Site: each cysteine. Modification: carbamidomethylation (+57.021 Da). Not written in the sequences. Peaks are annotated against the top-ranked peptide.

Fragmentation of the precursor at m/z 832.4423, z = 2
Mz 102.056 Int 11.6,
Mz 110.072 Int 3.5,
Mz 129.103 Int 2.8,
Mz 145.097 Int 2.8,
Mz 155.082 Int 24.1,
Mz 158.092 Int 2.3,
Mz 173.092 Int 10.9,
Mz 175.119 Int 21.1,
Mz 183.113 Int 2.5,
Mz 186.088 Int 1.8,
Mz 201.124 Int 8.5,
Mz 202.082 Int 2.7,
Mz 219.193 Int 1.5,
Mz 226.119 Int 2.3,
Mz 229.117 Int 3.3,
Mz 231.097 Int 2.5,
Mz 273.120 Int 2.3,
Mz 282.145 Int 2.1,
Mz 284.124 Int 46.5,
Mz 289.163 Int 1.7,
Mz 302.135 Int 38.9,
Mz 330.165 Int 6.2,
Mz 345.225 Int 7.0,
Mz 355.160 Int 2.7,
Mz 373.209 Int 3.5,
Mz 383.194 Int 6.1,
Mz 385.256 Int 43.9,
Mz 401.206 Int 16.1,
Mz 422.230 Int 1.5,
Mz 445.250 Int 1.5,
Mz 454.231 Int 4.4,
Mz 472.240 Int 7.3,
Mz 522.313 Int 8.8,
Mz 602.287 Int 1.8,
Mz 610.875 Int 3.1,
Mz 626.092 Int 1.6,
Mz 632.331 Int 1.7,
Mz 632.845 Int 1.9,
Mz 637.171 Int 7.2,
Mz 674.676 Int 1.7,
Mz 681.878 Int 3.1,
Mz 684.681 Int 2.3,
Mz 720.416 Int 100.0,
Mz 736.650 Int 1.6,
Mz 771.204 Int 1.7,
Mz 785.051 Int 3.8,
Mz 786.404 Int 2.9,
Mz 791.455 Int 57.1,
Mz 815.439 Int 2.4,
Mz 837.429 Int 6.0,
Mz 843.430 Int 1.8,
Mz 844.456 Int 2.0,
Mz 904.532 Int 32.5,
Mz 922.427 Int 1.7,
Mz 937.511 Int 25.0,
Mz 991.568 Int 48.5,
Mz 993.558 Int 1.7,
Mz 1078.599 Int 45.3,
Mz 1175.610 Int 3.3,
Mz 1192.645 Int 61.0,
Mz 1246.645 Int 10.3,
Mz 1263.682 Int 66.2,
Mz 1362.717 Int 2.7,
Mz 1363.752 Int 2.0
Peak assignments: 102.06: imm. E; 110.07: imm. H; 145.10: a2+; 155.08: b2-H2O+; 158.09: y1-NH3+; 173.09: b2+; 175.12: y1+; 183.11: internal-SL-H2O; 186.09: internal-AN; 201.12: internal-SL; 202.08: internal-NS; 229.12: internal-EV; 231.10: internal-TE; 273.12: internal-ANS; 284.12: b3-H2O+; 302.14: b3+; 330.17: internal-TEV; 373.21: a4+; 383.19: b4-H2O+; 385.26: y3+; 401.21: b4+; 454.23: b5-H2O+; 472.24: b5+; 522.31: y4+; 681.88: y13++; 720.42: y6+; 791.46: y7+; 904.53: y8+; 991.57: y9+; 1078.60: y10+; 1175.61: y11-NH3+; 1192.65: y11+; 1246.65: y12-NH3+; 1263.68: y12+
First choice: ATEVANSSLAPTHPIR
Match probability: 0.99
Modifications: none; Error: +0.7 ppm; Share of listed intensity explained: 88%; Bond coverage: 12 of 15; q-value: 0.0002; Protein match: 14-3-3-like protein, putative (Tb11.01.1290, Q383X6); Position in protein: 179-194; Taxon: Trypanosoma brucei; Precursor neutral mass: 1662.870 Da; Stretches of unproven order: A1-T2, P11-T12, P14-I15

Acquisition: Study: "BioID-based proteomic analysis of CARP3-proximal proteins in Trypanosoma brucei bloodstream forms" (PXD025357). The specimen is from Trypanosoma brucei. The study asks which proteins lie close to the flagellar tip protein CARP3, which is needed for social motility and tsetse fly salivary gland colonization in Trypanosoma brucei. Conditions of this sample: material: cells; time: bloodstream form. The digesting enzyme was trypsin. Recorded on Q Exactive. Where isotope peaks gave a fragment's charge, it was converted to its singly charged m/z.